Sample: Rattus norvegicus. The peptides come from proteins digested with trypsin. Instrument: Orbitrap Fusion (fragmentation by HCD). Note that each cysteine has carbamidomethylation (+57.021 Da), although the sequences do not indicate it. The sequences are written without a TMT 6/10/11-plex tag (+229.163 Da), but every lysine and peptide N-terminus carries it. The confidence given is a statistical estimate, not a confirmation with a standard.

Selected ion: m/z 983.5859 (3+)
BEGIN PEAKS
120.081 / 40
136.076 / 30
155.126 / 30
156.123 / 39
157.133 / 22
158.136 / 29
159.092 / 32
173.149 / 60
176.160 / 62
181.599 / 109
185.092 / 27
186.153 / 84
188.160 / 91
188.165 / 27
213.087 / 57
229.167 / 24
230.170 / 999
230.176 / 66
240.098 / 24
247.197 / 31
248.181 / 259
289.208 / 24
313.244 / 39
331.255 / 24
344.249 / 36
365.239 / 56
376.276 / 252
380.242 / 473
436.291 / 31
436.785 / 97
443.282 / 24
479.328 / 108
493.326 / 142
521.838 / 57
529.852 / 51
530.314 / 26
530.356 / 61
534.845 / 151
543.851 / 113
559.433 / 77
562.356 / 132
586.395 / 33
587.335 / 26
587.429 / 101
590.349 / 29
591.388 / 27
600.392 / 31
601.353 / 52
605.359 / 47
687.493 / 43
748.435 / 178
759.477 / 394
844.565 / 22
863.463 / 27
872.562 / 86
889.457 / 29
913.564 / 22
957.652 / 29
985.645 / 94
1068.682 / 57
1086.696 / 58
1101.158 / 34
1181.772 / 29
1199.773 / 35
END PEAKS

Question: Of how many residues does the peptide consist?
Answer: 17 residues in total.

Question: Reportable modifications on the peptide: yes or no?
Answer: No modifications to list.

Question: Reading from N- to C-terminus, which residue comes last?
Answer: Lysine [K].

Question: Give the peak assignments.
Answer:
  376.28 y1
  562.36 y2
  748.44 y3
  863.46 y4
  587.43 b1
  759.48 b3
  380.24 b3++
  872.56 b4
  436.79 b4++
  985.65 b5
  493.33 b5++
  1086.70 b6
  543.85 b6++
  1199.77 b7
  600.39 b7++
  1101.16 b14++
  1068.68 b6-H2O
  534.85 b6-H2O++
  1181.77 b7-H2O
  591.39 b7-H2O++
  559.43 a1
  844.57 a4
  957.65 a5
  587.34 int(NKD)
  159.09 imm(W)
  230.17 intact tag

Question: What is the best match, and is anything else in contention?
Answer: KGDILTLLNSTNKDWWK (confident)

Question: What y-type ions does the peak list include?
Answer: y1, y2, y3 and y4.

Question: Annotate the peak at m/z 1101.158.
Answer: The identity of the m/z 1101.158 peak is b14++: the first 14 residues (KGDILTLLNSTNKD), charge 2+.

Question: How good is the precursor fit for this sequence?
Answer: Theoretical m/z = 983.5842, thus error = +1.8 ppm.

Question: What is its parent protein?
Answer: Spectrin alpha chain, non-erythrocytic 1 (Sptan1, P16086), residues 990 to 1006; it is shared, with other genes numbering 2.